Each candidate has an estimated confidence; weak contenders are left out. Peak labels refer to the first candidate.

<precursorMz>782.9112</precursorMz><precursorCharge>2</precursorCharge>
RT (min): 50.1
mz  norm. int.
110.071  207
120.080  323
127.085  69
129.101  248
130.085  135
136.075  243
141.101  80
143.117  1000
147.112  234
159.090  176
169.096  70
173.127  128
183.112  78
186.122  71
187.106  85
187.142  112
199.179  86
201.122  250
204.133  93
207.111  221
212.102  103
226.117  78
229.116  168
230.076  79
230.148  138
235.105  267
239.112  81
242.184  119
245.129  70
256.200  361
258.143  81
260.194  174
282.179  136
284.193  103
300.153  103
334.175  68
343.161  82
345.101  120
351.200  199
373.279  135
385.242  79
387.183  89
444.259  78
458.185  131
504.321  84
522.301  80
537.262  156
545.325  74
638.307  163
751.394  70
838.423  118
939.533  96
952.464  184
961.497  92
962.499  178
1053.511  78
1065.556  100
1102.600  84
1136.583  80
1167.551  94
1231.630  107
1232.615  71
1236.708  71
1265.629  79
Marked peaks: y1 +K[Carbamidomethyl] (204.133), y2 +F (351.200), y4 +GE (537.262), y5 +T (638.307), y6 +L (751.394), y7 +S (838.423), y8 +N (952.464), y9 +L (1065.556), y10 +A (1136.583), y11 +E (1265.629), b2 +LS (201.122), y1-18 (186.122), y1-17 (187.106), y2-17 (334.175), b2-18 (183.112), b3-18 (282.179), a2 (173.127), internal-VEA (300.153), internal-SVEA (387.183), imm(F) (120.080)
Putative peptide: LSVEALNSLTGEFK[Carbamidomethyl] (40%); else LSVEALNSLTGE[Carbamidomethyl]FK (10%); else another sequence or form (50%)

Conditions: Conditions of this sample: material: liver. Protein cleavage by trypsin. Ion dissociation was performed by HCD.